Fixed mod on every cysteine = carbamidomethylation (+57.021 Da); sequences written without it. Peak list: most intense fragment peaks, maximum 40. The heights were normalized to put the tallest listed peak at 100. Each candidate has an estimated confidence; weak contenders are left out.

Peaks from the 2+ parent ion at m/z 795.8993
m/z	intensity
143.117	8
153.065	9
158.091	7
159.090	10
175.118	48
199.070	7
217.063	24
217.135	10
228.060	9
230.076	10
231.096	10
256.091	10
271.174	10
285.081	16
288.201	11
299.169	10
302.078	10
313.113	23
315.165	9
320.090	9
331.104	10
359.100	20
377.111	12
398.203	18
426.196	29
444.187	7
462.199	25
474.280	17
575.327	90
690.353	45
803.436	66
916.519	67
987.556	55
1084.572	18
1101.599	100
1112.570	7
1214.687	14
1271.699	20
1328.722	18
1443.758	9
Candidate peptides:
* M[+15.9949]N[+0.9840]GGINALLDTWIR [confident]
Molecular formula: C69H111N19O22S | Monoisotopic mass: 1589.7872 Da | Bonds covered: 13 of 13 | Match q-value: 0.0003 | Residues the ladder does not order: none
Peak labels: {"y1+ +R": 175.118, "y2+ +I": 288.201, "y3+ +W": 474.280, "y4+ +T": 575.327, "y5+ +D": 690.353, "y6+ +L": 803.436, "y7+ +L": 916.519, "y8+ +A": 987.556, "y9+ +N": 1101.599, "y10+ +I": 1214.687, "y11+ +G": 1271.699, "y12+ +G": 1328.722, "y13+ +N[+0.9840]": 1443.758, "b3+ +M[+15.9949]N[+0.9840]G": 320.090, "b4+ +G": 377.111, "y1-NH3+": 158.091, "y2-NH3+": 271.174, "y9-NH3+": 1084.572, "b2-CH4SO+": 199.070, "b3-CH4SO+": 256.091, "b3-H2O+": 302.078, "b4-CH4SO+": 313.113, "b4-H2O+": 359.100, "b5-CH4SO+": 426.196, "int N[+0.9840]GG": 230.076, "int INA": 299.169, "Imm-W": 159.090}

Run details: Sample species: Nitrospira moscoviensis. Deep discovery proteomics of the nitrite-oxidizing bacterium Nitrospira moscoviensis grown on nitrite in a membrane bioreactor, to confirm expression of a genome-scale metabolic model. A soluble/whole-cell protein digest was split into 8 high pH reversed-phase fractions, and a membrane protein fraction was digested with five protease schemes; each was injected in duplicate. Sample conditions: run type: fraction series; strain: M-1; genome: NZ_CP011801.1; material: cells; medium: NOB mineral salts medium with nitrite; setting: membrane bioreactor, steady state; extract: soluble protein fraction, high pH reversed-phase fractionated; fraction: high pH fraction 7. Protein digestion was performed with trypsin. Mass spectrometer used: Q Exactive.